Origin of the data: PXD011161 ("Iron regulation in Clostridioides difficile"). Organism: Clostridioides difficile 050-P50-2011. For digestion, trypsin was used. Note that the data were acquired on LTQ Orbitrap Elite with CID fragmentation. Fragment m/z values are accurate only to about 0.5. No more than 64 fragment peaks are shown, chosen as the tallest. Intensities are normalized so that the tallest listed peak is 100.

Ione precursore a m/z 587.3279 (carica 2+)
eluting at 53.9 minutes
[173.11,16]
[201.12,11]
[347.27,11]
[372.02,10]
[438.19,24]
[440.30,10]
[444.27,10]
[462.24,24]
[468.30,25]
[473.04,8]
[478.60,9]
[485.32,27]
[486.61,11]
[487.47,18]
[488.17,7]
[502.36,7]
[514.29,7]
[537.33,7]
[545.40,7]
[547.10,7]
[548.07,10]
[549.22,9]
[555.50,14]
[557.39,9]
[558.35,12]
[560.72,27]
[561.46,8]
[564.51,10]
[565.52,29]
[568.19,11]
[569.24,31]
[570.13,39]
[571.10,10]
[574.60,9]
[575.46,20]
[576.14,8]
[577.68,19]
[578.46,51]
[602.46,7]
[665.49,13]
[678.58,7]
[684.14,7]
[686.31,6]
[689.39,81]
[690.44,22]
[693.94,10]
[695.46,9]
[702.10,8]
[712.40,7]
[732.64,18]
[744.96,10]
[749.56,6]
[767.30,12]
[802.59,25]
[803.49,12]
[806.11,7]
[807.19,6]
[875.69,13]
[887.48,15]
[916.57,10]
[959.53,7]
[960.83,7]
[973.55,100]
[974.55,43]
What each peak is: 347.27 (y3), 462.24 (y4), 575.46 (y5), 689.39 (y6), 802.59 (y7), 916.57 (y8), 973.55 (y9), 487.47 (y9 2+), 201.12 (b2), 485.32 (b5), 712.40 (b7), 444.27 (y4-H2O), 557.39 (y5-H2O), 558.35 (y5-NH3), 468.30 (b5-NH3), 695.46 (b7-NH3), 173.11 (a2), 578.46 (prec-H2O 2+), 690.44 (y6 13C), 803.49 (y7 13C), 974.55 (y9 13C)
What it could be:
  SLGNINIDSIK: 0.99
Calculated mass: 1172.6401 Da
Share of listed intensity explained: 52%
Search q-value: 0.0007
Organism: Clostridioides difficile